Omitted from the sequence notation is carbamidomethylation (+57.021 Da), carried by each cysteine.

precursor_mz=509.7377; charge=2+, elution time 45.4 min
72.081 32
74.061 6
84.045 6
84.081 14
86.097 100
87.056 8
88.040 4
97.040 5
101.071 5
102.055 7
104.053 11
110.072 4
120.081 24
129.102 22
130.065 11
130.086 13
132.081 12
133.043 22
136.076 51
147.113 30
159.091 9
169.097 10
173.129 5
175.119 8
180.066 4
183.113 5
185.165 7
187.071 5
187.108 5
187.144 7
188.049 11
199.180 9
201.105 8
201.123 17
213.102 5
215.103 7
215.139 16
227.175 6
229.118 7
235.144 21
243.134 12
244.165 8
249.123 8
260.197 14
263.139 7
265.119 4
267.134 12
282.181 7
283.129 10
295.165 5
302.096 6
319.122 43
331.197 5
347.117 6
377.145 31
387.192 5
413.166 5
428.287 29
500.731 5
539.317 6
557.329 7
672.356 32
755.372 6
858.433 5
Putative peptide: CWDEPALK - near certain, 99%
Modifications: only the fixed ones; Backbone bonds with an ion: 6 of 7; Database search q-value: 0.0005; Source protein: Aminopeptidase (PLOB_00022238, A0ABN8NND9); Species: Porites lobata; Precursor neutral mass: 1017.461 Da; Peptide ends: one end was not made by the enzyme; Order not fixed by the main ion series: P5-A6
Ions assigned:
84.045,immonium E-18
84.081,immonium K-17
86.097,immonium L/I
88.040,immonium D
102.055,immonium E
129.102,y1-18
130.086,y1-17
133.043,a1
147.113,y1
159.091,immonium W
260.197,y2
282.181,internal PAL
319.122,a2
347.117,b2
413.166,internal DEPA
428.287,y4
500.731,precursor-18(2+)
539.317,y5-18
557.329,y5
672.356,y6
858.433,y7

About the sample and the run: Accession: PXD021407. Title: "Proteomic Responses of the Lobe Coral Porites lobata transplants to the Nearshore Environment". The material is from Porites lobata. The sample: material: coral fragment; extract: host S9 post-mitochondrial protein fraction, tryptic digest. The enzyme used for digestion was trypsin. The instrument was Q Exactive, and the fragmentation method was HCD.